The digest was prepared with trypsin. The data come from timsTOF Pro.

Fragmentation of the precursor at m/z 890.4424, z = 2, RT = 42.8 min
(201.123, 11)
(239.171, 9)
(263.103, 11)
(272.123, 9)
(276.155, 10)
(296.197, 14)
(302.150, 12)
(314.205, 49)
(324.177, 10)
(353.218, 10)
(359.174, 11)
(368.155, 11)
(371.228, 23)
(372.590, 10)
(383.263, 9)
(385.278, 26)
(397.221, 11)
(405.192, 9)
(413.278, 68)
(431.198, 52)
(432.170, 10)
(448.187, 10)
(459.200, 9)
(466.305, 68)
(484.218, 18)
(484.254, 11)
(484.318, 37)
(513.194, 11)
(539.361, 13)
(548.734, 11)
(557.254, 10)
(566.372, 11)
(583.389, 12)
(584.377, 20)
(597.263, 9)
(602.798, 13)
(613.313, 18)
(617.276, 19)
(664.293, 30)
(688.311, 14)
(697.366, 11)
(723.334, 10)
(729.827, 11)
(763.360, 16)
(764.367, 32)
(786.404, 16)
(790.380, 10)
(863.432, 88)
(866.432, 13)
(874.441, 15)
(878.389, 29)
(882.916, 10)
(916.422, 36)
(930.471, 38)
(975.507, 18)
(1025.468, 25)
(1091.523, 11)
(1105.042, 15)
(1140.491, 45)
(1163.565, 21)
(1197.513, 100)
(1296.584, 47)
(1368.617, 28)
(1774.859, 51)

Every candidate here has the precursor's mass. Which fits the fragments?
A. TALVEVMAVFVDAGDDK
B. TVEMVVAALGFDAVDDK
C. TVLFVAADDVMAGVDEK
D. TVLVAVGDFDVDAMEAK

D fits best. In terms of matched b and y ions, the counts are 0 for A, 2 for B, 4 for C and 13 for D.

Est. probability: 99%
Fragment annotation:
  201.12 b2+
  272.12 VGD internal
  296.20 b3-H2O+
  314.21 b3+
  413.28 b4+
  466.31 b5-H2O+
  484.32 b5+
  583.39 b6+
  664.29 y6+
  763.36 y7+
  790.38 y15++
  878.39 y8+
  1025.47 y9+
  1140.49 y10+
  1197.51 y11+
  1296.58 y12+
Another precursor seems to contribute: MGLEWADIPYAAAEGGK (2+, m/z 889.93): b4+ 431.20, b5+ 617.28, b6+ 688.31, y9+ 863.43, b8+ 916.42